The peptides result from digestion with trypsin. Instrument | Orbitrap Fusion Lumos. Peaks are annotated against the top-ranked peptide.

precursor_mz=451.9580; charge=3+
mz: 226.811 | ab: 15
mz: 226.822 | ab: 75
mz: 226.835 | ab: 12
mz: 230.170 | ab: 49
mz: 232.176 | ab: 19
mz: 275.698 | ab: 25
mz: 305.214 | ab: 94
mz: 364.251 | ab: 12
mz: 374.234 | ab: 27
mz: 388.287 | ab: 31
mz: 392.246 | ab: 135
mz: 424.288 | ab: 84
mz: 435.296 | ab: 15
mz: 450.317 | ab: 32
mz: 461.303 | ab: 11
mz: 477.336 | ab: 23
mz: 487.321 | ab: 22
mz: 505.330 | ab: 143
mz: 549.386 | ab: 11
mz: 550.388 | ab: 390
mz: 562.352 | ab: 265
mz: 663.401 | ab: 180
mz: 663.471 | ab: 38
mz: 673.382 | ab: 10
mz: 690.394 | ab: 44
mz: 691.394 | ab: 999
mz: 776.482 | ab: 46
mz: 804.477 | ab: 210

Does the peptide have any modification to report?
Yes. To be listed: a TMTpro tag on the N-terminus and a TMTpro tag on K7.

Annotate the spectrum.
y2^2 275.70, intact tag 305.21, a1 364.25, b1 392.25, a2 477.34, b2-18 487.32, b2 505.33, y2 550.39, b3 562.35, a4 663.40, y3 663.47, b4-18 673.38, b4 691.39, a5 776.48, b5 804.48

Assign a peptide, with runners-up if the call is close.
[TMTpro]-SLGELVK[TMTpro] (fairly confident, 95%)

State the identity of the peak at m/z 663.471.
It is y3 at m/z 663.471: the last 3 residues (LVK), charge 1+.

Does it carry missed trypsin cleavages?
Missed cleavages: none.